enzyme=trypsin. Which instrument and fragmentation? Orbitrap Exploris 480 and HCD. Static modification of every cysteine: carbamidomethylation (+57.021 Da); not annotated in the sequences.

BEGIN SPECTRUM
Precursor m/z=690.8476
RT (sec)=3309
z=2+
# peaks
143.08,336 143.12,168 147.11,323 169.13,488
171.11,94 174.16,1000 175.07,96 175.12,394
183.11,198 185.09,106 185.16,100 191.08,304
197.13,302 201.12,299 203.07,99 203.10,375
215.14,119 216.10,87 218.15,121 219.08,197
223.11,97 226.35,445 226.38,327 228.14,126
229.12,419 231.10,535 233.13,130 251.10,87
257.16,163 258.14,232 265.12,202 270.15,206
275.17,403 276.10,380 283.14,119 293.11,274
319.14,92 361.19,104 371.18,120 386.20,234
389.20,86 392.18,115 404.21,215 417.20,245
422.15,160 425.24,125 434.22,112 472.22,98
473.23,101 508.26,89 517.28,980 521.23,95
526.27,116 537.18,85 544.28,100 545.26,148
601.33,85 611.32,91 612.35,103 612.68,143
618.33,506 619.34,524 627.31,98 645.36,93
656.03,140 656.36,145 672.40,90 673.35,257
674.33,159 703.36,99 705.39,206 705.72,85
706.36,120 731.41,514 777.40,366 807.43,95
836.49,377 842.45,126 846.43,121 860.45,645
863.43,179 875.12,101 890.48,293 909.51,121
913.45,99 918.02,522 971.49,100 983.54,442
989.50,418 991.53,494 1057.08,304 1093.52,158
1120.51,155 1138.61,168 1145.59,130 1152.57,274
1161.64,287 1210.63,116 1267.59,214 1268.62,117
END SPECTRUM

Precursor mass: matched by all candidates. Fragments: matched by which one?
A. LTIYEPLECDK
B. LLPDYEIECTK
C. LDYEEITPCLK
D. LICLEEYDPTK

Option C, LDYEEITPCLK. The counts of b and y ions that match are 3 for A, 2 for B, 11 for C and 2 for D.

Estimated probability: 0.90
Labelled peaks:
| m/z | ion |
|---|---|
| 147.11 | y1 |
| 201.12 | a2 |
| 229.12 | b2 |
| 392.18 | b3 |
| 422.15 | internal-YEE |
| 517.28 | y4 |
| 521.23 | b4 |
| 537.18 | internal-DYEE |
| 618.33 | y5 |
| 731.41 | y6 |
| 842.45 | y7-H2O |
| 860.45 | y7 |
| 971.49 | y8-H2O |
| 989.50 | y8 |
| 1152.57 | y9 |
| 1267.59 | y10 |